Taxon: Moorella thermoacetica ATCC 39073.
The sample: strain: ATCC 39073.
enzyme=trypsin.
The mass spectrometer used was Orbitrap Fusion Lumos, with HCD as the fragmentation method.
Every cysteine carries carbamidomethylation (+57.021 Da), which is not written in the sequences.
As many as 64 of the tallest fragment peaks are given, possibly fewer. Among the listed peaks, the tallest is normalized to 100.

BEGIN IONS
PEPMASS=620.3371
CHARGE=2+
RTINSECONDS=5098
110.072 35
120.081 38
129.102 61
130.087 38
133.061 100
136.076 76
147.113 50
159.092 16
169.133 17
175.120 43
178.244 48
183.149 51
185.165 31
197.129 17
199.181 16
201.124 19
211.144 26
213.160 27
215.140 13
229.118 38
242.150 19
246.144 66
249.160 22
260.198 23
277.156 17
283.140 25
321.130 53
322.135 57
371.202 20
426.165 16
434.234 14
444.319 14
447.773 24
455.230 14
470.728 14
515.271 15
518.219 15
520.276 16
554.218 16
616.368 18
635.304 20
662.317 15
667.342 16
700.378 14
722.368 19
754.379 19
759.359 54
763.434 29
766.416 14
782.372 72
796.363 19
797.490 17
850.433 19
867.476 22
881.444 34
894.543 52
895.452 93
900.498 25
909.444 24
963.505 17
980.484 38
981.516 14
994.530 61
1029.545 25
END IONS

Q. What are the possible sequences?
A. PIEHFGDLALK 90%

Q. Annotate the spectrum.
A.
110.072  imm H
120.081  imm F
129.102  y1-H2O+
130.087  y1-NH3+
147.113  y1+
183.149  a2+
211.144  b2+
260.198  y2+
444.319  y4+
455.230  b8++
515.271  y9++
616.368  y6+
763.434  y7+
796.363  b7+
900.498  y8+
909.444  b8+
980.484  b9+
1029.545  y9+

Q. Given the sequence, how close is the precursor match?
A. The theoretical m/z is 620.3402, which gives an error of -5.1 ppm.

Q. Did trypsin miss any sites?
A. Count: 0.

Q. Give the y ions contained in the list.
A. y1, y2, y4, y6, y7, y8 and y9.

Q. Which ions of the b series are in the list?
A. b2, b7, b8 and b9.